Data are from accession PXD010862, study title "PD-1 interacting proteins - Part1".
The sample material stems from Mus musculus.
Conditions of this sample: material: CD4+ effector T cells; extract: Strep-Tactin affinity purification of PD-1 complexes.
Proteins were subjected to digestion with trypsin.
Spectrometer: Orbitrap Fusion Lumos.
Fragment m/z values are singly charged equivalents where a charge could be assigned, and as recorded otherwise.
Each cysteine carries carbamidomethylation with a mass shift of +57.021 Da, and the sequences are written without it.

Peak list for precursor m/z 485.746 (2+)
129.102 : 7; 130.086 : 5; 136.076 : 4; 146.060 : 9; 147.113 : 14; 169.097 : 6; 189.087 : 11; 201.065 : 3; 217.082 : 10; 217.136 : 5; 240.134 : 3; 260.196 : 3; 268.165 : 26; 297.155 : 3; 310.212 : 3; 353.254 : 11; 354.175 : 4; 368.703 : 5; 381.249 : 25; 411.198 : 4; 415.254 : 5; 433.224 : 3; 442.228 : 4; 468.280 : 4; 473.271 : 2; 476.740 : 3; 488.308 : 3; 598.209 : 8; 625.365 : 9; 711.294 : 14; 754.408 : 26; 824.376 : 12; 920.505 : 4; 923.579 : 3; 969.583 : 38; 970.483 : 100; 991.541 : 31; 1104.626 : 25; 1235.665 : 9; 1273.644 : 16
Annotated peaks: 147.113 (y1 +K); 260.196 (y2 +L); 488.308 (y4 +DI); 625.365 (y5 +H); 754.408 (y6 +E); 442.228 (y7(2+) +E); 217.082 (b2 +SE); 598.209 (b5 +EHD); 711.294 (b6 +I); 824.376 (b7 +L); 129.102 (y1-18); 130.086 (y1-17); 368.703 (y6-18(2+)); 433.224 (y7-18(2+)); 189.087 (a2); 476.740 (precursor-18(2+)); 970.483 (precursor)
ID: SEEHDILK
Reliability: 99%
Modifications: none
Intensity explained: 49%
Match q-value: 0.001
Protein match: Hematopoietic lineage cell-specific protein (Hcls1, P49710)
Neutral mass: 969.477 Da